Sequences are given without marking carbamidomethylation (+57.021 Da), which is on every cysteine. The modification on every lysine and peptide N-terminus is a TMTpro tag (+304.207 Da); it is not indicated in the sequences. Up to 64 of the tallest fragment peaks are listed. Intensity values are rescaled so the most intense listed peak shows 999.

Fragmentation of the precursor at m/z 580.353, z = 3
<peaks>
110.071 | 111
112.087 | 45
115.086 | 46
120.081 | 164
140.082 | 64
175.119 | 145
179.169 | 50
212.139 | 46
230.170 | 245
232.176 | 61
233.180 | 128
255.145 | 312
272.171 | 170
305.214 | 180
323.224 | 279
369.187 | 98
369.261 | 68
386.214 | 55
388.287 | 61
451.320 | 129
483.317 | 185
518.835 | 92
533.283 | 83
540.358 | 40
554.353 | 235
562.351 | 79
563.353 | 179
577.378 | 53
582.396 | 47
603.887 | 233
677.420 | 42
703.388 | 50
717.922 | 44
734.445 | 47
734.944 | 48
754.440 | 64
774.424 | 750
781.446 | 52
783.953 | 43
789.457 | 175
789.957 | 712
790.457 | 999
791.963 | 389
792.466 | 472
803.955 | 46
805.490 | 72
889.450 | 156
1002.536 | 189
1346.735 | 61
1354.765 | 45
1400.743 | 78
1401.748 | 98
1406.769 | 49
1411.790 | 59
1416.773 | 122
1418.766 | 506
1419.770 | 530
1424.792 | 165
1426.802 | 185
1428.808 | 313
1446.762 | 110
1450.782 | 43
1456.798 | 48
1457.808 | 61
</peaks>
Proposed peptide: KIDAAVFNPR - firm, 99%
PTMs: only the fixed ones | Molecular formula: C67[13C]14H133N17[15N]4O20 | Monoisotopic mass: 1738.0387 Da | Share of listed intensity explained: 32% | Bonds covered: 9 of 9 | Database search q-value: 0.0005 | Source protein: Macrophage metalloelastase (MMP12, P39900) | Species: Homo sapiens | Measured neutral mass: 1738.037 Da
What each peak is: y1 at 175.119 | y2 at 272.171 | y3 at 386.214 | y4 at 533.283 | y6 at 703.388 | y7 at 774.424 | y8 at 889.450 | y9 at 1002.536 | b1 2+ at 369.261 | b3 2+ at 483.317 | b4 2+ at 518.835 | b5 2+ at 554.353 | b6 2+ at 603.887 | b7 2+ at 677.420 | b8 2+ at 734.445 | y2-NH3 at 255.145 | y3-NH3 at 369.187 | imm(R-NH3) at 112.087 | imm(F) at 120.081 | whole tag at 305.214 | b8 2+ isotope at 734.944

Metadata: This sample is of Homo sapiens origin. Protease for the digest: trypsin. Acquired on Orbitrap Exploris 480 with HCD.